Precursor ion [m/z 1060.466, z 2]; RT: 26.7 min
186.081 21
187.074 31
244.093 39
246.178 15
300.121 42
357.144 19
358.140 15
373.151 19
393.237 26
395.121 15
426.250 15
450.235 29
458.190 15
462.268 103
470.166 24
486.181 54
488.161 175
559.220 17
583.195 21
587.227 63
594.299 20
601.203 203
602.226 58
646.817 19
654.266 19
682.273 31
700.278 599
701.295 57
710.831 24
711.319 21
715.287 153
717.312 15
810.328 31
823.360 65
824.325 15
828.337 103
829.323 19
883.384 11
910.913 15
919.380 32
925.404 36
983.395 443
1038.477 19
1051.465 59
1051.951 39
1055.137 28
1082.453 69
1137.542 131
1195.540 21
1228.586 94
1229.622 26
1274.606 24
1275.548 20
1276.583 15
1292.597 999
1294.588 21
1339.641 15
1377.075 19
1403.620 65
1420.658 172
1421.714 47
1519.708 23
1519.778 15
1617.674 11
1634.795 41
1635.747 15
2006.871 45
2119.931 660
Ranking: {"(ac)-AGEGEDVQPLVC(cam)DNGSGM(ox)VK": "high, 99%"}
Molecular formula: C85H138N24O35S2
Share of listed intensity explained: 76%
Bond coverage: 14 of 19
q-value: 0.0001
Precursor neutral mass: 2118.917 Da
Order taken from the database: G2-E3, D13-N14, G15-S16, G17-M18, V19-K20
Ion assignments:
  244.093 internal GEG
  246.178 y2+
  300.121 b3+
  357.144 b4+
  450.235 y4+
  458.190 a5+
  486.181 b5+
  583.195 b6-H2O+
  594.299 y6+
  601.203 b6+
  682.273 b7-H2O+
  700.278 b7+
  710.831 y13++
  810.328 b8-H2O+
  823.360 y8+
  828.337 b8+
  910.913 y17++
  925.404 b9+
  983.395 y9+
  1038.477 b10+
  1051.465 precursor-H2O++
  1051.951 precursor-NH3++
  1082.453 y10+
  1137.542 b11+
  1195.540 y11+
  1274.606 y12-H2O+
  1275.548 y12-NH3+
  1292.597 y12+
  1403.620 y13-NH3+
  1420.658 y13+
  1519.708 y14+
  2006.871 y19+
  2119.931 precursor+

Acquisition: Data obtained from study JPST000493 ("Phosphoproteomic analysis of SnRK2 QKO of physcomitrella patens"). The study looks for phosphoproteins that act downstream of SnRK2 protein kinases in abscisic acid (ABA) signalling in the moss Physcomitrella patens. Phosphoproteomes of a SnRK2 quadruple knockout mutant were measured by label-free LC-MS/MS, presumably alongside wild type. Experimental condition: organism: Physcomitrella patens. Digested with trypsin. Acquisition instrument: TripleTOF 5600.